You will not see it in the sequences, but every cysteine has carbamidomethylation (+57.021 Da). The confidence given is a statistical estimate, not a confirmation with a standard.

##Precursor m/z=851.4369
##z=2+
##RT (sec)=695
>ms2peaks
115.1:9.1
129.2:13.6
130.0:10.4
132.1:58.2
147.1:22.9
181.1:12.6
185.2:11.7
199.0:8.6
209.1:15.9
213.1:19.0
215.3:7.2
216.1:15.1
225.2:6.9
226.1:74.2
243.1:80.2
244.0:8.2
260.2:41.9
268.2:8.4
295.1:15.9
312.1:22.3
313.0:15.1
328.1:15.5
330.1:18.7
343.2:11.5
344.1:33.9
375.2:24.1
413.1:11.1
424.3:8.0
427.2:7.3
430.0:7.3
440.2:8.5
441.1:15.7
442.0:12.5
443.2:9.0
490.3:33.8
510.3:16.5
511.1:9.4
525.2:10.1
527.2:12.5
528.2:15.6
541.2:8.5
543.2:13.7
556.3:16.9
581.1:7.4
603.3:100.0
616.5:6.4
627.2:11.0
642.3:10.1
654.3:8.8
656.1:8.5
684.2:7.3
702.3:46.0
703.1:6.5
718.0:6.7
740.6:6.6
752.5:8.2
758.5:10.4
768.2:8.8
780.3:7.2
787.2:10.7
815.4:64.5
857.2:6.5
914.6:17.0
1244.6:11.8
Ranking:
1. NQSQSQDVLVLEDVK [confident]
PTMs: none | Molecular formula: C71H120N20O28 | Mass error: +0.7 ppm | Share of listed intensity explained: 50% | Neutral mass: 1700.859 Da | Residues the ladder does not order: N1-Q2, S5-D7, E12-V14
Fragment assignments: 147.1 y1+ +K | 490.3 y4+ +EDV | 603.3 y5+ +L | 702.3 y6+ +V | 815.4 y7+ +L | 914.6 y8+ +V | 1244.6 y11+ +SQD | 243.1 b2+ +NQ | 330.1 b3+ +S | 129.2 y1-H2O+ | 343.2 y3-H2O+ | 225.2 b2-H2O+ | 226.1 b2-NH3+ | 312.1 b3-H2O+ | 440.2 b4-H2O+ | 441.1 b4-NH3+ | 527.2 b5-H2O+ | 528.2 b5-NH3+ | 215.3 a2+

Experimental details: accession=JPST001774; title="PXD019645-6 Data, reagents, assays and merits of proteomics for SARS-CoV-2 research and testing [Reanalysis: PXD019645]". The sample was digested using trypsin. The instrument used was Orbitrap Fusion Lumos. Fragment m/z values are accurate only to about 0.5.